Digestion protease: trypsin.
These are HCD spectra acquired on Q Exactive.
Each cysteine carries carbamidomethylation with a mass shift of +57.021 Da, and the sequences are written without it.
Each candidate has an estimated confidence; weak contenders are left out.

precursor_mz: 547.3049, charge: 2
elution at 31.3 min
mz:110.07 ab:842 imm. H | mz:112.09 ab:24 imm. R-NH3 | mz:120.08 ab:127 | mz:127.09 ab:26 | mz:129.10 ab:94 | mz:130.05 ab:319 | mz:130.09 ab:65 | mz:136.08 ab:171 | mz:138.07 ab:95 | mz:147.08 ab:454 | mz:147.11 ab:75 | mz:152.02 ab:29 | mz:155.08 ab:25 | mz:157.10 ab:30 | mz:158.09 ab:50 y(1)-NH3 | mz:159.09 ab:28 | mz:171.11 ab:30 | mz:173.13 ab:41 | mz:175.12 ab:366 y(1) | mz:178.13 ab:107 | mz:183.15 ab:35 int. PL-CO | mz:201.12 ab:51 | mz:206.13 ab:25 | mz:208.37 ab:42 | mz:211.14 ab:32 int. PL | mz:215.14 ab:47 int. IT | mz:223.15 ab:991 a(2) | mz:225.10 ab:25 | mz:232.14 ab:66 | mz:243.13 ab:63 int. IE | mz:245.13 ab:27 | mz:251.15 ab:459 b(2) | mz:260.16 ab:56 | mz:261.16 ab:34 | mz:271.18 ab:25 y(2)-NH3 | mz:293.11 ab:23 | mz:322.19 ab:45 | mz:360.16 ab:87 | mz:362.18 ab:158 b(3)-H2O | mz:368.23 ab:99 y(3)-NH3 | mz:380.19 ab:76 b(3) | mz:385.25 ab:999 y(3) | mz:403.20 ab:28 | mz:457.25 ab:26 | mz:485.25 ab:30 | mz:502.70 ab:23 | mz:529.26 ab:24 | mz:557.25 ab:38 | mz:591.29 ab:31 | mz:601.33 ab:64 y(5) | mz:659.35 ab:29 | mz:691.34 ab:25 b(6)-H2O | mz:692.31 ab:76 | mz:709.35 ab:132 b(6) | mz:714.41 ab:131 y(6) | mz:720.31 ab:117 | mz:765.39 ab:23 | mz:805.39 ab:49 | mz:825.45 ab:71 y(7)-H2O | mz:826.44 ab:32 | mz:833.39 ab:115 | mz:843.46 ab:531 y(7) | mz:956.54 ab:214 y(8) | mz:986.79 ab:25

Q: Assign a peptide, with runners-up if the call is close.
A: HIEITDPLR - 99%

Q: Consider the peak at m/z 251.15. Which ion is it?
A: The peak at m/z 251.15 is assigned to b(2), which represents the first 2 residues (HI), charge 1+.

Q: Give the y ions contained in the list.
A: y1, y3, y5, y6, y7 and y8.

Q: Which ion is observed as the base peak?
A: The m/z 385.25 peak is y(3), meaning the last 3 residues (PLR), charge 1+.

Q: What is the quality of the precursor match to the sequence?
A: The computed m/z is 547.3037; the error is therefore +2.3 ppm.